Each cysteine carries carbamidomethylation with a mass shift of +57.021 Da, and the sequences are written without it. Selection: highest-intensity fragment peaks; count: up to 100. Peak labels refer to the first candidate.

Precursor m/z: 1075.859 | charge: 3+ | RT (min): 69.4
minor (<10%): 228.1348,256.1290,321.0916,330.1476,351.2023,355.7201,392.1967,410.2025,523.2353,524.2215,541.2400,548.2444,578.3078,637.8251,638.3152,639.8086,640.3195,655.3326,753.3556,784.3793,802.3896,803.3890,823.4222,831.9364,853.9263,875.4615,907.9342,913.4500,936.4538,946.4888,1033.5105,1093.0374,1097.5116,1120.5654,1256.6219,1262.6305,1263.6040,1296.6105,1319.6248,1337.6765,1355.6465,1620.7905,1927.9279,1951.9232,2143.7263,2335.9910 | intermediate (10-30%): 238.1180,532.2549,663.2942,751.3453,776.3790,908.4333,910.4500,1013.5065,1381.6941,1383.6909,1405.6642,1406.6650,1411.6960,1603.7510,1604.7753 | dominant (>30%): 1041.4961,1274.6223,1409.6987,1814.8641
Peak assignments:
| m/z | ion |
|---|---|
| 532.2549 | y4 |
| 663.2942 | y5 +M |
| 776.3790 | y6 +L |
| 875.4615 | y7 +V |
| 946.4888 | y8 +A |
| 1033.5105 | y9 +S |
| 1120.5654 | y10 +S |
| 1274.6223 | y12 +PG |
| 637.8251 | y12^2 |
| 1405.6642 | y13 +M |
| 1603.7510 | y15 +PT |
| 802.3896 | y15^2 |
| 1814.8641 | y17 +PN |
| 907.9342 | y17^2 |
| 1927.9279 | y18 +L |
| 1411.6960 | b13 |
| 1951.9232 | b18 |
| 1256.6219 | y12-18 |
| 1604.7753 | b15-18 |
| 803.3890 | b15-17^2 |
| 1383.6909 | a13 |
| 238.1180 | int(PAS-18) |
| 256.1290 | int(PAS) |
| 330.1476 | int(PTM) |
| 410.2025 | int(PNPT) |
| 908.4333 | y17^2+i |
| 1406.6650 | y13+i |
Best hit: QRQPMPASM[Oxidation]PGTLPNPTMPGSSAVLMPMER (0.55); QRQPM[Oxidation]PASMPGTLPNPTMPGSSAVLMPMER (0.30)
The doubt is over which residue is modified.
Source protein: Cyclic AMP-responsive element-binding protein 5 (CREB5, Q02930)
Location: 171-200
Organism: Homo sapiens
Precursor neutral mass: 3224.555 Da

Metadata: The specimen is from Homo sapiens. Sample conditions: strain: U2OS; treatment: untreated; time: 0 h; extract: His10-SUMO-2 conjugate purification (denaturing). Protein digestion was performed with trypsin. Which fragmentation method? HCD.